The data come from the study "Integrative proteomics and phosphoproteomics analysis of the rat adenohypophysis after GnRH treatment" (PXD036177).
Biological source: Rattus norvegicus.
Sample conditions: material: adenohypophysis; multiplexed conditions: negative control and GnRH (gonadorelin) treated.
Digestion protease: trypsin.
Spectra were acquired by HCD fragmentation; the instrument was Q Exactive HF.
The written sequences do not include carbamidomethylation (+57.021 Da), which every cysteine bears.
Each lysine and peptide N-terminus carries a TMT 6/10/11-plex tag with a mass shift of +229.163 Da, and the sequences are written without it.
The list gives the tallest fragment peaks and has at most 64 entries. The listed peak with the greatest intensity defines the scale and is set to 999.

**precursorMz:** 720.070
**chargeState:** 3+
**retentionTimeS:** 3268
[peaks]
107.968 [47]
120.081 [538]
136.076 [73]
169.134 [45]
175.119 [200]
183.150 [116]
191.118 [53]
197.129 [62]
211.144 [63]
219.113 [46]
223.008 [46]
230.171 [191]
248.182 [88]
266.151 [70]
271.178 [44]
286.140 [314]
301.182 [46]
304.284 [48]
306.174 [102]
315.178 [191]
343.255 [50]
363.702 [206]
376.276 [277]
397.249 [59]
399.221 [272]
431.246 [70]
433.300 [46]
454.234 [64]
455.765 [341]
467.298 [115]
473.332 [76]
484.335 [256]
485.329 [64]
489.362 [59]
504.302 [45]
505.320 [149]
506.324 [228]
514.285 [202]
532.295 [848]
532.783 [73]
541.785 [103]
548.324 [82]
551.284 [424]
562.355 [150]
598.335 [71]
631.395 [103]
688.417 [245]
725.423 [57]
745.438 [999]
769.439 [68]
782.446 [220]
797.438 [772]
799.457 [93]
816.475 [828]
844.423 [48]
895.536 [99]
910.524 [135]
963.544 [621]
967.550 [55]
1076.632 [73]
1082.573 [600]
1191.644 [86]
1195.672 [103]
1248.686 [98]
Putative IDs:
1. GGSTPPALGDLFAGGFPVLR, probability 0.99
Elemental formula: C97[13C]4H157N24[15N]O27 | Explained intensity: 66% | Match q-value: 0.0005 | Source protein: WAS/WASL-interacting protein family member 3 (Wipf3, Q9Z0G8) | Residues: 92-111
Fragment matches: 120.081 -> imm F, 169.134 -> int. PV-CO, 175.119 -> y1, 191.118 -> int. FA-CO, 197.129 -> int. PV, 219.113 -> int. FA, 230.171 -> whole tag, 266.151 -> int. PPA, 271.178 -> y2-NH3, 286.140 -> int. STP, 431.246 -> b3, 454.234 -> int. PALGD, 467.298 -> y4-NH3, 504.302 -> a4, 514.285 -> b4-H2O, 532.295 -> b4, 551.284 -> int. PPALGD, 631.395 -> y5, 688.417 -> y6, 745.438 -> y7, 769.439 -> a7, 797.438 -> b7, 816.475 -> y8, 910.524 -> b8, 963.544 -> y9, 967.550 -> b9, 1076.632 -> y10, 1082.573 -> b10, 1248.686 -> y12